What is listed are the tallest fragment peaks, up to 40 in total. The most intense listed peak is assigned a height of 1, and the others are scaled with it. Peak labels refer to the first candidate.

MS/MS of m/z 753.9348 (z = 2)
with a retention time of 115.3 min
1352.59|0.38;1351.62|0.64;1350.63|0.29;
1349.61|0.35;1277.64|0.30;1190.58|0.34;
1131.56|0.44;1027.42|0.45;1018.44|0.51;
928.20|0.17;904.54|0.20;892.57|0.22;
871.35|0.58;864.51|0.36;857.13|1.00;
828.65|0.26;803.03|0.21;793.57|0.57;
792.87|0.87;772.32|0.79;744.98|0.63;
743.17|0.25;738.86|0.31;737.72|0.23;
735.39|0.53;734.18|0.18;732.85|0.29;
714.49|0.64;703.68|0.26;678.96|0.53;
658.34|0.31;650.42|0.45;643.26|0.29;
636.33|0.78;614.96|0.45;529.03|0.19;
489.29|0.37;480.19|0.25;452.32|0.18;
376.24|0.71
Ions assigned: {"y1 +K[TMT6plex]": 376.24, "y2 +L": 489.29, "y3 +F": 636.33, "y4 +V": 735.39, "y5 +E": 864.51, "y6 +Y": 1027.42, "y7 +Y": 1190.58, "b2 +[TMT6plex]-SY": 480.19, "b3 +Y": 643.26, "b4 +E": 772.32, "b5 +V": 871.35, "b6 +F": 1018.44, "b7 +L": 1131.56, "a2": 452.32, "p-18^2": 744.98}
Shortlist:
1. [TMT6plex]-SYYEVFLK[TMT6plex] (99%)
Precursor mass error: +1.0 ppm | Share of listed intensity explained: 43% | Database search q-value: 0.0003

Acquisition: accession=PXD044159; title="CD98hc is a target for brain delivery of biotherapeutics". Sample source (organism): Homo sapiens. Peptides were generated by digestion with trypsin. Mass spectrometer: Orbitrap Fusion. Fragmentation method: CID. Fragments were measured at unit resolution, so match them within 0.5 m/z.